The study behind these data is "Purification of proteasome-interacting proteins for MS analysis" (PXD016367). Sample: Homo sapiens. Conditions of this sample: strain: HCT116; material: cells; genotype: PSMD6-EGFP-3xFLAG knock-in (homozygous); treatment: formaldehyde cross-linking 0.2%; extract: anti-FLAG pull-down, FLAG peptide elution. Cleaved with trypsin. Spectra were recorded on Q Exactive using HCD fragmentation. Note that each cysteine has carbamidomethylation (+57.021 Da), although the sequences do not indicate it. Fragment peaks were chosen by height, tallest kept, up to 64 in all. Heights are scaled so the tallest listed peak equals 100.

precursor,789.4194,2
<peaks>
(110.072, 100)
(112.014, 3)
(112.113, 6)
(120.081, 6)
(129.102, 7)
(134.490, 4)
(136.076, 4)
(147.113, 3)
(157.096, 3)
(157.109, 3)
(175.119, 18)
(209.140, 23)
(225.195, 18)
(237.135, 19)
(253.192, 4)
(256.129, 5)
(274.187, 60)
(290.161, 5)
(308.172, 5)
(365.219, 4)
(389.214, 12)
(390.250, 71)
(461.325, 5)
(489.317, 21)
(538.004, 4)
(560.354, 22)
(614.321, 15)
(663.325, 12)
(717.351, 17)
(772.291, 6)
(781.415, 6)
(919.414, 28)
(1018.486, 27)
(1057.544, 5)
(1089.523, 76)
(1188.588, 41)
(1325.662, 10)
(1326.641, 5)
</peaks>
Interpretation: (+26)-LLHVAVSDVNDDVR (0.90)
Mods: an acetaldehyde adduct on the N-terminus | Monoisotopic mass: 1576.8209 Da | Precursor mass error: +2.1 ppm | Matched intensity: 87% | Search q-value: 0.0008 | Protein match: 26S proteasome non-ATPase regulatory subunit 1 (PSMD1, Q99460) | Protein positions: 602-615 | Species: Homo sapiens | Order not shown by the fragments: L1-L2, S7-D8, V9-D11
Peak assignments: {"Imm-H": 110.072, "a1": 112.113, "y1-H2O": 157.109, "y1": 175.119, "int(HV-CO)": 209.140, "a2": 225.195, "int(HV)": 237.135, "b2": 253.192, "y2": 274.187, "int(HVA)": 308.172, "y3": 389.214, "b3": 390.250, "a4": 461.325, "b4": 489.317, "b5": 560.354, "y12++": 663.325, "y6": 717.351, "y8": 919.414, "y9": 1018.486, "y10": 1089.523, "y11": 1188.588, "y12": 1325.662}